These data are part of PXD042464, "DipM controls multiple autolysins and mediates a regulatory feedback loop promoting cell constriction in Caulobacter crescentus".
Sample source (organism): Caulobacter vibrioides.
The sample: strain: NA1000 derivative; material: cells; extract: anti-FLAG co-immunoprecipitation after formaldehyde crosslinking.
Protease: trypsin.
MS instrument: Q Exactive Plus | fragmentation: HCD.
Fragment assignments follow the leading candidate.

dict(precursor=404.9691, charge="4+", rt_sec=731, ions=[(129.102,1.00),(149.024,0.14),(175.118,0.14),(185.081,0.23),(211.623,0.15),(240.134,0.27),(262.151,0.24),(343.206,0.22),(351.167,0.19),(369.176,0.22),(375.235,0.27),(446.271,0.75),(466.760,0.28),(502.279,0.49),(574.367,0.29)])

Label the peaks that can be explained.
446.271  y(4)
502.279  y(9) 2+
574.367  y(5)
466.760  y(8) 2+
375.235  y(3)
240.134  b(2)-NH3
262.151  y(2)
343.206  y(6)-NH3 2+
369.176  b(3)-NH3
175.118  y(1)

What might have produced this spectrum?
QKEVEATEQKALSR, 99%

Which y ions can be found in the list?
y1, y2, y3, y4, y5, y8 and y9.

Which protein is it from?
OmpH-like outer membrane protein (CCNA_01991, A0A0H3C992), residues 126 to 139.